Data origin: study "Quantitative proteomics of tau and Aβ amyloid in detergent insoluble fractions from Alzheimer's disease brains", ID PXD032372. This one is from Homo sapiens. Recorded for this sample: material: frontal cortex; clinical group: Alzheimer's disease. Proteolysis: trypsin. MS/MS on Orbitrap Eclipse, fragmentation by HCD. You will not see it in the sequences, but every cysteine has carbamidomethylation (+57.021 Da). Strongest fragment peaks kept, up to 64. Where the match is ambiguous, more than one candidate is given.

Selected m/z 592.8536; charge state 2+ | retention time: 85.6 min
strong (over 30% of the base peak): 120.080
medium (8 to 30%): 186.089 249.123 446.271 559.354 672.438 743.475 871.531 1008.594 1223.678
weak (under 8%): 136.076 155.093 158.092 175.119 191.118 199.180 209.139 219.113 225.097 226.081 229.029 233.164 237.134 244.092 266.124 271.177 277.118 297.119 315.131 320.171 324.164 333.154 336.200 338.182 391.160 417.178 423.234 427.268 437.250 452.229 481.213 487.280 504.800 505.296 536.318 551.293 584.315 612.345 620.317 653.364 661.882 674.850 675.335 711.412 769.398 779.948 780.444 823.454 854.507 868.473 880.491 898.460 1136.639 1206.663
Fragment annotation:
mz,ion
175.119,y1
871.531,y7
427.268,b4
158.092,y1-NH3
271.177,y2-NH3
854.507,y7-NH3
880.491,b8-NH3
Assignment: KGQLEVEIIR (0.90)
Modified residues: none
Elemental formula: C52H93N15O16
Calculated monoisotopic mass: 1183.6925 Da
Precursor error: +0.1 ppm
Matched intensity: 10%
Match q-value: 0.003
Stretches of unproven order: K1-Q3, E5-I9